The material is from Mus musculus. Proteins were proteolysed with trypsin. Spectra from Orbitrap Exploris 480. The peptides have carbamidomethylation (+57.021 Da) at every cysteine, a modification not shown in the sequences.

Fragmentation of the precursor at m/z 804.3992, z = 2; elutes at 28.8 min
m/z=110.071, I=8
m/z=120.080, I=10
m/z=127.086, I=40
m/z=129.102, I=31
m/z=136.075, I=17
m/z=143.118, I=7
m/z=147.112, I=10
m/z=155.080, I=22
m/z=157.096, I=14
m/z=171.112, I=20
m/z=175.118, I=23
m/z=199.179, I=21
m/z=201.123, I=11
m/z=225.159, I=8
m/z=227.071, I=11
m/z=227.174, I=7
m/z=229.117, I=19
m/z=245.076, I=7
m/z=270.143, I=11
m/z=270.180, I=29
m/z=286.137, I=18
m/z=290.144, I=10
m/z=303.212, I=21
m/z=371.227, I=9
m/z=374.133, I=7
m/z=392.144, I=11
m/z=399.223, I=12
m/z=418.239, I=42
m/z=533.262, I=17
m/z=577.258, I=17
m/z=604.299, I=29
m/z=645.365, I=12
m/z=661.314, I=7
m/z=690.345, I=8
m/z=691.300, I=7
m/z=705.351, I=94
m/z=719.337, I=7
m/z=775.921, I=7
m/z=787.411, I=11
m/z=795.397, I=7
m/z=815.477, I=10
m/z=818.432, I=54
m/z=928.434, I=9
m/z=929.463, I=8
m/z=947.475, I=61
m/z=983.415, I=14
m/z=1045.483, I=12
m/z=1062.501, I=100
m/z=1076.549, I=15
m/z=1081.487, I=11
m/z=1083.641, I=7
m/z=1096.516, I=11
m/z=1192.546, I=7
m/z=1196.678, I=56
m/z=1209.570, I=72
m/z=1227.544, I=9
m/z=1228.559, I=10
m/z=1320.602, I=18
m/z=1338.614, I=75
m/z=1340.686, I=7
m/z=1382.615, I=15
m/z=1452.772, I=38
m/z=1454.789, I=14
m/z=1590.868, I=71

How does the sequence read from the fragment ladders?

At charge 2+, a precursor m/z of 804.3992 gives a neutral mass of 1606.784 Da.

y series read C-terminus first; origin at water plus a proton (19.018):
y1 147.112: +128.094 = K
y2 303.212: +156.100 = R
y3 418.239: +115.027 = D
y4 533.262: +115.023 = D
y5 604.299: +71.037 = A
y6 705.351: +101.052 = T
y7 818.432: +113.081 = L/I
y8 947.475: +129.043 = E
y9 1062.501: +115.026 = D
y10 1209.570: +147.069 = F
y11 1338.614: +129.044 = E
Interval from the last y ion to the full peptide (MH+): 269.18 = a gap that may be L/I + R (this step gives no order)

b series, read from the N-terminus, beginning at a proton (1.007):
b2 171.112: +170.105 = a gap that may be A + V, or G + L/I (this step gives no order)
b3 270.180: +99.068 = V
b4 399.223: +129.043 = E
b6 661.314: +262.091 = a gap that may be D + F, or M + M (this step gives no order)

Sequence with mass gaps: (170.105 Da)VEFDELTADDRK. L is written for L/I.

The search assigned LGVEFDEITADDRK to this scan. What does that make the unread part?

LG weighs 170.106, for the gap of 170.105.
Its calculated mass is 1606.784 Da, and the precursor gives 1606.784.

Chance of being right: 99%
Annotated peaks:
120.080  Imm-F
129.102  y1-H2O
143.118  a2
147.112  y1
157.096  internal GV
171.112  b2
201.123  internal VE-CO
229.117  internal VE
245.076  internal DE
270.180  b3
286.137  internal GVE
303.212  y2
371.227  a4
374.133  internal EFD-H2O
392.144  internal EFD
399.223  b4
418.239  y3
533.262  y4
604.299  y5
661.314  b6
705.351  y6
719.337  y12++
795.397  p-H2O++
818.432  y7
929.463  y8-H2O
947.475  y8
1045.483  y9-NH3
1062.501  y9
1192.546  y10-NH3
1209.570  y10
1320.602  y11-H2O
1338.614  y11